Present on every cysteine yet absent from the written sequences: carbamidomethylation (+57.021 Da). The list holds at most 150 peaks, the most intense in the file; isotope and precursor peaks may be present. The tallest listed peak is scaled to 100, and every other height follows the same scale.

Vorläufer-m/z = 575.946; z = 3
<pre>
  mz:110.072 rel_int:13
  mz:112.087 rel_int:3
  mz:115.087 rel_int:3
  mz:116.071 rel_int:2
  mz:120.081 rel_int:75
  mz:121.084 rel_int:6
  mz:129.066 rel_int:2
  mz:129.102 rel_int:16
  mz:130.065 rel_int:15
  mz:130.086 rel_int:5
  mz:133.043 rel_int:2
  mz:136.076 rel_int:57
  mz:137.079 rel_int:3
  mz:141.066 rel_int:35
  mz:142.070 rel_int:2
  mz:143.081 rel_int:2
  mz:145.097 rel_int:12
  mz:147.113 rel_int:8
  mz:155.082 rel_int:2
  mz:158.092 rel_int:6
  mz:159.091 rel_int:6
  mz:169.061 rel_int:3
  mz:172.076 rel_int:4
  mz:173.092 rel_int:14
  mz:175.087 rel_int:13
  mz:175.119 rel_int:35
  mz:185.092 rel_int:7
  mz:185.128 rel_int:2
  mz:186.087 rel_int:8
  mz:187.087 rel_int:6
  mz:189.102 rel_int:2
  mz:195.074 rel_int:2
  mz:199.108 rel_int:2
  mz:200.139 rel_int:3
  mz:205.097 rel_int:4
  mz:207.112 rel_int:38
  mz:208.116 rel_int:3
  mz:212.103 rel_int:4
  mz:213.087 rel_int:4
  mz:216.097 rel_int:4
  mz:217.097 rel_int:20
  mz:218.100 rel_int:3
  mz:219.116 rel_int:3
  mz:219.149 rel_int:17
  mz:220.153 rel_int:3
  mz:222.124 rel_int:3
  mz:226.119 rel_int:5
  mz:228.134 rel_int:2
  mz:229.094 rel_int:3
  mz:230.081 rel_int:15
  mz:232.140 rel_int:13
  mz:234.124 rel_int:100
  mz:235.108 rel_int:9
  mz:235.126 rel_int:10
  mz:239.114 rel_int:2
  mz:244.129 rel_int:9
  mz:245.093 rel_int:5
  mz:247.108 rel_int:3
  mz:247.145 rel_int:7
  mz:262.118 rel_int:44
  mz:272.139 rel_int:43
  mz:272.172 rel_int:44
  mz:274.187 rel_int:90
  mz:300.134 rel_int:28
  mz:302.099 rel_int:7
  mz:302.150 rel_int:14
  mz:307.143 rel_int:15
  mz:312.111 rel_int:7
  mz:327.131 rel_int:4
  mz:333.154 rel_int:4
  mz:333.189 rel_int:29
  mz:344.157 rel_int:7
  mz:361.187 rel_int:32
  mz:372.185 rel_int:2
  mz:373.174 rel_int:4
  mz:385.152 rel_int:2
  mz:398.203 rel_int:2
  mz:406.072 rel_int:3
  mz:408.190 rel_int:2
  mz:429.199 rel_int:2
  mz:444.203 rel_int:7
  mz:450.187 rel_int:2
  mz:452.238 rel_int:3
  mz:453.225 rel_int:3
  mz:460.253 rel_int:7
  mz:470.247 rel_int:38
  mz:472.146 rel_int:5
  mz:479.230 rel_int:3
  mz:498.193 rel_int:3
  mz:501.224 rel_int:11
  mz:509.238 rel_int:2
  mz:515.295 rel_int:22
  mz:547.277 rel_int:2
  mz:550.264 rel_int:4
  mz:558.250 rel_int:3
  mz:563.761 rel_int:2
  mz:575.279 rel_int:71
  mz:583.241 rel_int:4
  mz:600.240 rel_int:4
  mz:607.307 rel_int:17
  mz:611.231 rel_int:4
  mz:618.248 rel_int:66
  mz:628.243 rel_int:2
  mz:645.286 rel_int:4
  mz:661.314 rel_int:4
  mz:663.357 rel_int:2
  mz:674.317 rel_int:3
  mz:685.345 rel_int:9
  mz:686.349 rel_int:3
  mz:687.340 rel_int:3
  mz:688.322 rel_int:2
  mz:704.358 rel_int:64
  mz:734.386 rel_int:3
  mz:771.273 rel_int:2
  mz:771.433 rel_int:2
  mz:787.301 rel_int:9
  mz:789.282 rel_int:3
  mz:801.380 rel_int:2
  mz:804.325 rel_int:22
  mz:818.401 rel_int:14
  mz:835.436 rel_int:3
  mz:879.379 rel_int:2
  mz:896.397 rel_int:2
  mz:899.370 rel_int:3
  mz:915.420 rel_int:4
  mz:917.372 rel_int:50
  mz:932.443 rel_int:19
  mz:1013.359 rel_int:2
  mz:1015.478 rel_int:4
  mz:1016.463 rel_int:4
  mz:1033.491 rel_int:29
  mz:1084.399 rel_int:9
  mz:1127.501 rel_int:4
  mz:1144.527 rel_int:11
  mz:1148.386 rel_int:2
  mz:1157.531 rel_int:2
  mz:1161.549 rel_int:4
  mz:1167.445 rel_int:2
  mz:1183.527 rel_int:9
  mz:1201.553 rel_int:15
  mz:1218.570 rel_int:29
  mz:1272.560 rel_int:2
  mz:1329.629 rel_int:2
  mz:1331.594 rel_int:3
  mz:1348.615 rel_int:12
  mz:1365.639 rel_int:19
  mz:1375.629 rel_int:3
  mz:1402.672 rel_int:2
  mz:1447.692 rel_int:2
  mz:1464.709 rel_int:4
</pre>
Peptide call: NFVFGQTNNPHHTGR 0.99
Molecular formula: C75H108N26O22; Bond coverage: 13 of 14; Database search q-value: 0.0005; Neutral mass: 1724.816 Da; Order not fixed by the main ion series: N1-F2
Assignments:
110.072	imm(H)
112.087	imm(R-17)
120.081	imm(F)
121.084	imm(F) M+1
158.092	y1-17
175.119	y1
186.087	GQ internal
205.097	FG internal
212.103	NP internal
216.097	TN internal
219.149	FV-28 internal
220.153	FV-28 internal M+1
229.094	NN internal
232.140	y2
234.124	a2
235.126	a2 M+1
239.114	HT internal
245.093	b2-17
247.145	FV internal
262.118	b2
333.154	FGQ internal
333.189	y3
344.157	b3-17
361.187	b3
452.238	y4-18
453.225	y4-17
470.247	y4
607.307	y5
674.317	y12-18^2
688.322	b12-18^2
704.358	y6
801.380	y7-17
818.401	y7
915.420	y8-17
932.443	y8
1015.478	y9-18
1016.463	y9-17
1033.491	y9
1144.527	y10-17
1161.549	y10
1201.553	y11-17
1218.570	y11
1348.615	y12-17
1365.639	y12
1375.629	b12-18
1447.692	y13-17
1464.709	y13

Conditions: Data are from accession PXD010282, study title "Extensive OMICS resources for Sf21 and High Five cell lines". The study's record names Spodoptera frugiperda and Trichoplusia ni. The peptides result from digestion with trypsin. Multiply charged fragments may be listed at their singly charged m/z, since the data were charge-deconvoluted.